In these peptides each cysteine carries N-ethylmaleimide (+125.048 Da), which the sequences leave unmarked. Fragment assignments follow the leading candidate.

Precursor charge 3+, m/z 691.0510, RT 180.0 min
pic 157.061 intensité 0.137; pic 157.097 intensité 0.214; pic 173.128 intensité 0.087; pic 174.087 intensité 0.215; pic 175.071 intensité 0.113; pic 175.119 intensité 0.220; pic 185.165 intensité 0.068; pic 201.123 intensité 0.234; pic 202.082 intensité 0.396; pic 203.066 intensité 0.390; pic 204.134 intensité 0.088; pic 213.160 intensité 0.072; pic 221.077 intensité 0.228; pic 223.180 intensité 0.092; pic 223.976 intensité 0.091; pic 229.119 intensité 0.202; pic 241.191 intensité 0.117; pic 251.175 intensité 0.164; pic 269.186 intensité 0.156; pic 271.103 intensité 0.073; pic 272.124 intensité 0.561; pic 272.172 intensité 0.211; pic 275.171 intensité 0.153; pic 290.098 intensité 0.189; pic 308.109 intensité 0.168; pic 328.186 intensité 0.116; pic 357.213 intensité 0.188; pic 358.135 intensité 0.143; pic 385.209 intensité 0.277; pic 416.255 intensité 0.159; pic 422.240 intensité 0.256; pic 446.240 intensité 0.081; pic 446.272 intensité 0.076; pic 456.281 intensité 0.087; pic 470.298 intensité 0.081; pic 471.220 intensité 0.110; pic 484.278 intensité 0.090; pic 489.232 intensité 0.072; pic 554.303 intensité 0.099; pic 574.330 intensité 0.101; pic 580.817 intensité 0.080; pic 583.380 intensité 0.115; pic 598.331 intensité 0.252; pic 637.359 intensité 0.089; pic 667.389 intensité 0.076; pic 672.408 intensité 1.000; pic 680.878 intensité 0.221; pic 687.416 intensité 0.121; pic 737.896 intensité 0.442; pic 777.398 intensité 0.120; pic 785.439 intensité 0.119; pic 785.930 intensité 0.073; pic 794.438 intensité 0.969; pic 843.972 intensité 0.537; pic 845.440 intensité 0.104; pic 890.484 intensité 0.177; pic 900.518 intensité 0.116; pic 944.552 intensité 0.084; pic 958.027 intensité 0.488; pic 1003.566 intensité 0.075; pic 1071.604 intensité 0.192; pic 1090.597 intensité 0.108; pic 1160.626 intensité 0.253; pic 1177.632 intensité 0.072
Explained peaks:
175.12,y1
446.27,y4
574.33,y5
687.42,y6
944.55,y8
1160.63,y10
580.82,y10²⁺
637.36,y11²⁺
680.88,y12²⁺
737.90,y13²⁺
794.44,y14²⁺
843.97,y15²⁺
900.52,y16²⁺
958.03,y17²⁺
157.10,b2
272.12,b3
385.21,b4
484.28,b5
785.44,y14-H2O²⁺
785.93,y14-NH3²⁺
357.21,a4
456.28,a5
173.13,int SL-CO
185.17,int LV-CO
201.12,int SL
213.16,int LV
229.12,int DL
328.19,int VDL
ID: GVDLVLNSLSEEKLQASIR [confident]
Modified residues: none
Chemical formula: C89H155N25O31
Monoisotopic mass: 2070.1321 Da
Precursor mass error: -0.4 ppm
Intensity explained: 50%
Bonds covered: 13 of 18
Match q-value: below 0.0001
Apparently also in the isolation window: NSSSILKDILSDS, 2+, precursor 689.86. Ions: b2 202.08, y2 221.08, y3 308.11, b5 489.23, y7 777.40, b8 845.44, y8 890.48, y9 1003.57, b10 1071.60, y10 1090.60, y11 1177.63

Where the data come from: Species sampled: Drosophila melanogaster. Experimental condition: strain: S2R+; material: cells; genotype: control knockdown (lacZ dsRNA). Proteins were cut into peptides with trypsin. Spectra were acquired by HCD fragmentation; the instrument was Q Exactive Plus.